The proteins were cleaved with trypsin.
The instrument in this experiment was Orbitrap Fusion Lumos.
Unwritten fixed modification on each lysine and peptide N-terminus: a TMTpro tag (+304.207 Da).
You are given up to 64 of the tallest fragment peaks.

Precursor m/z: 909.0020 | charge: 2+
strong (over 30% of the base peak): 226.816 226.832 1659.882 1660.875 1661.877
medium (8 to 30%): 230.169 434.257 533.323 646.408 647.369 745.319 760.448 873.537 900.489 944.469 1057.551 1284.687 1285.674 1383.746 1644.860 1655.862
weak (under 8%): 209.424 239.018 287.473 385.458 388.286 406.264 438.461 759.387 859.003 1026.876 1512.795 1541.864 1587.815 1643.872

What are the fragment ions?
759.387: y6 | 944.469: y8 +GQ | 1057.551: y9 +L | 1284.687: y11 +NL | 1383.746: y12 +V | 434.257: b1 +E | 533.323: b2 +V | 647.369: b3 +N | 760.448: b4 +L | 873.537: b5 +L | 406.264: a1 | 900.489: p-NH3^2

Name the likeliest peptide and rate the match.
EVNLLGQNVNAWR
Certainty: secure